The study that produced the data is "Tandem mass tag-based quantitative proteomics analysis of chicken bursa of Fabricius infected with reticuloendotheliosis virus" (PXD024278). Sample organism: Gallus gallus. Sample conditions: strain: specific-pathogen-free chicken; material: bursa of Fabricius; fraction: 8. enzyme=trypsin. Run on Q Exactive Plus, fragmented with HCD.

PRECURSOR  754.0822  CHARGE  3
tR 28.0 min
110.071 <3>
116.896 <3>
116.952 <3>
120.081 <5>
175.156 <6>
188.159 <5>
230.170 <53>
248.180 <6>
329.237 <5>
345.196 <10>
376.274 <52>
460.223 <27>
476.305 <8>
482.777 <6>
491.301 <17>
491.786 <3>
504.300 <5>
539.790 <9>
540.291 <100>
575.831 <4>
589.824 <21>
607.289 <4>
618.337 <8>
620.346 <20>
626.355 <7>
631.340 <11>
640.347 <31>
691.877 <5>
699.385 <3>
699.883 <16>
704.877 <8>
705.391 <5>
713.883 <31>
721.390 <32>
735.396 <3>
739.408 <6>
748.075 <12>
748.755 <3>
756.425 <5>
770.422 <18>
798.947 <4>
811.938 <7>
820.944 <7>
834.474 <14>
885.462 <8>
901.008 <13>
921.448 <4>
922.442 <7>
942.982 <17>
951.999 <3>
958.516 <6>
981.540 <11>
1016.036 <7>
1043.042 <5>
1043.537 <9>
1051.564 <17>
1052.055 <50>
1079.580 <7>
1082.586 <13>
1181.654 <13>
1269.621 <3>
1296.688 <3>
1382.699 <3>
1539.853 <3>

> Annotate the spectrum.
y1 = 376.274, y2 = 491.301, y3 = 620.346, y4 = 721.390, y5 = 834.474, y6 = 981.540, y7 = 1082.586, y8 = 1181.654, y9 = 1296.688, y11 2+ = 901.008, y12 2+ = 958.516, b1 = 345.196, b2 = 460.223, b3 = 607.289, b4 2+ = 482.777, b5 = 1079.580, b5 2+ = 540.291, b6 2+ = 589.824, b7 2+ = 640.347, b8 2+ = 713.883, b9 = 1539.853, b9 2+ = 770.422, b10 2+ = 820.944, b11 2+ = 885.462, b12 2+ = 942.982, b7-H2O 2+ = 631.340, b8-H2O 2+ = 704.877, b10-H2O 2+ = 811.938, precursor-H2O 3+ = 748.075, F immonium = 120.081, intact tag = 230.170

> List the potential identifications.
(+229.16)-DDFK(+229.16)DVTFLTEDK(+229.16) [99%]

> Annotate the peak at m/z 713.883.
Ion: b8 2+. m/z: 713.883. Corresponds to the first 8 residues (DDFKDVTF), charge 2+.